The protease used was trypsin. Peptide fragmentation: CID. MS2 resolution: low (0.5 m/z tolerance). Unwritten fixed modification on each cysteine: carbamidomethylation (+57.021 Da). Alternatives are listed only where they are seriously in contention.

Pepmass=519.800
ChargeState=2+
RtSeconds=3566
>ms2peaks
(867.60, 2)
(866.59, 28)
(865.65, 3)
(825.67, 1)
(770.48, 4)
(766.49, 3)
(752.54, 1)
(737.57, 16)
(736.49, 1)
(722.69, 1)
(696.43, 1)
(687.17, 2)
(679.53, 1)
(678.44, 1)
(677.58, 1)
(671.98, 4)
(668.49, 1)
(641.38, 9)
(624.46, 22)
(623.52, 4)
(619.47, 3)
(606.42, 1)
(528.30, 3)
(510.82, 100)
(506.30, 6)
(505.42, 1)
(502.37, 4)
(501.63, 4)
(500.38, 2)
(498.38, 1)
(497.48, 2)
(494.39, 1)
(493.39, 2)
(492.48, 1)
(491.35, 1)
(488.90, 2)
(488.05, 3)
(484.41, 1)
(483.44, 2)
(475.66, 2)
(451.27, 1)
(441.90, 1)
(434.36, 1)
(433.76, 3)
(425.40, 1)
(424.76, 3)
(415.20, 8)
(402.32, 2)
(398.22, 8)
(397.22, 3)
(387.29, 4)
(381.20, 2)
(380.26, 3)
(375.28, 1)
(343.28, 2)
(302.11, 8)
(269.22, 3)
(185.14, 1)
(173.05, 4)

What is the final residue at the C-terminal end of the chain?
The residue is lysine (K).

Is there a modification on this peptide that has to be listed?
Yes, the peptide carries a heavy SILAC label on K9.

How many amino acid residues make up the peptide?
A total of 9 residues.

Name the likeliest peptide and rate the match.
TAEILLENK(+8.01), very strong

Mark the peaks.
[(510.82, "prec-H2O^2"), (866.59, "y7"), (624.46, "y5"), (737.57, "y6"), (641.38, "b6"), (415.20, "b4"), (302.11, "b3"), (398.22, "y3"), (173.05, "b2"), (623.52, "b6-H2O"), (770.48, "b7"), (387.29, "a4"), (528.30, "b5"), (269.22, "y2"), (433.76, "y7^2"), (397.22, "b4-H2O"), (380.26, "y3-H2O"), (424.76, "y7-H2O^2"), (867.60, "y7 iso1")]

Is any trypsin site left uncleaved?
Zero.

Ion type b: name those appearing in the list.
b2, b3, b4, b5, b6 and b7.